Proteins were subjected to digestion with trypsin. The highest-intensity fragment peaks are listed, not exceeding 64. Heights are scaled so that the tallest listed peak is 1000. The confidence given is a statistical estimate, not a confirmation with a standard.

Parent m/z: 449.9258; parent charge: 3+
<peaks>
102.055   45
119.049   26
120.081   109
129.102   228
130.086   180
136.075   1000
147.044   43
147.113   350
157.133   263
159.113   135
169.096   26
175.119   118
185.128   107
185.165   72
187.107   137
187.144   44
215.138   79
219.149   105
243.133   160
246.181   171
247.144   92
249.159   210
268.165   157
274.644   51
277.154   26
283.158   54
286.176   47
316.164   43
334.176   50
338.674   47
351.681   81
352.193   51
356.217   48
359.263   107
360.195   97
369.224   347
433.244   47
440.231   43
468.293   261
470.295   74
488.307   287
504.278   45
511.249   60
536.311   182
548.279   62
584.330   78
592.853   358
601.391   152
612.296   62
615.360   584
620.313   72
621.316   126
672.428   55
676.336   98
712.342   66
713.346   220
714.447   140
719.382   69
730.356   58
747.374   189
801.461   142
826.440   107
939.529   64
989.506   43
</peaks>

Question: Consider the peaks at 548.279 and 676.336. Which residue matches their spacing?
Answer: The difference is 128.057, which corresponds to glutamine (Q), residue mass 128.059.

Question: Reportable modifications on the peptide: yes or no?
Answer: Negative.

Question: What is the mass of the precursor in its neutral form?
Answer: 1346.756 Da. Working: subtract the proton mass 1.00728 from the m/z, then multiply by 3.

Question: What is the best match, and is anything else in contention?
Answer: YLRDQAIELVK
Confidence: very strong

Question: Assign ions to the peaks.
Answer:
imm. Y 136.075
y10^2+ 592.853
y1 147.113
y4 488.307
int. AI-28 157.133
y1-18 129.102
a2 249.159
b6 747.374
y9^2+ 536.311
y1-17 130.086
y2 246.181
int. IE 243.133
y5 601.391
int. AI 185.128
y3 359.263
b5 676.336
int. IE-28 215.138
y4-18 470.295
a6 719.382
b4 548.279
b6-17 730.356
y6 672.428
b4^2+ 274.644
int. IEL 356.217
b5^2+ 338.674
imm. E 102.055
b8 989.506
b2 277.154
Further peaks fit a co-eluting peptide: VSVFVPPR [z=2] - y1 175.119, b2 187.107, b3 286.176, y3 369.224, b4 433.244, y4 468.293, y5 615.360, y7 801.461